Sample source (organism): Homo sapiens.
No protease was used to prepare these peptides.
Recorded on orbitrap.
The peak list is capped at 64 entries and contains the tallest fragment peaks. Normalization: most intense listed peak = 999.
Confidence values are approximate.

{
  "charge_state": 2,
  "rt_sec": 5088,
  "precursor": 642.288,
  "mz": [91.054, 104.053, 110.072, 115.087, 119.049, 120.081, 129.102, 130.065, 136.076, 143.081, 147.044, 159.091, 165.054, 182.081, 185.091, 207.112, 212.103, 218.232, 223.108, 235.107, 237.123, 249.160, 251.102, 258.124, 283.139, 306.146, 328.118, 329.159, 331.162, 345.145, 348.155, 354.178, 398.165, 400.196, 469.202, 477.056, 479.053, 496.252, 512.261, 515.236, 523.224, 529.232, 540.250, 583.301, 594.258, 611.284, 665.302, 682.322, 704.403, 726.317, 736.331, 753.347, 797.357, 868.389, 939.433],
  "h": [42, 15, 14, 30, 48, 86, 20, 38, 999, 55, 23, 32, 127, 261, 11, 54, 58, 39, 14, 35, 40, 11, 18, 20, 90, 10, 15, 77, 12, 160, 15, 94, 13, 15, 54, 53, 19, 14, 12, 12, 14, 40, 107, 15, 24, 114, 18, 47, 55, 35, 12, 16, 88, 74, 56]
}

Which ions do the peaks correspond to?
136.08 -> imm. Y | 182.08 -> y(1) | 345.15 -> y(2) | 611.28 -> b(7) | 354.18 -> int(PNAA) | 283.14 -> int(PNA) | 797.36 -> b(8) | 329.16 -> int(AAW) | 868.39 -> b(9) | 212.10 -> int(PN) | 939.43 -> b(10) | 143.08 -> b(2) | 469.20 -> b(5) | 207.11 -> int(AY-CO) | 235.11 -> int(AY) | 159.09 -> imm. W | 115.09 -> a(2) | 594.26 -> b(7)-NH3 | 258.12 -> int(AW) | 400.20 -> int(AAWA) | 398.17 -> int(ADPN) | 306.15 -> int(AAY)

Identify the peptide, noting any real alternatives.
AADPNAAWAAYY (0.99)

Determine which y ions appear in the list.
y1 and y2.

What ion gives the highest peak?
The m/z 136.076 peak is imm. Y, meaning the immonium ion of tyrosine.

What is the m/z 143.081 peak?
The ion observed at m/z 143.081 is b(2). It represents the first 2 residues (AA), charge 1+.

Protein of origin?
Far upstream element-binding protein 2 (KHSRP, Q92945), residues 569 to 580.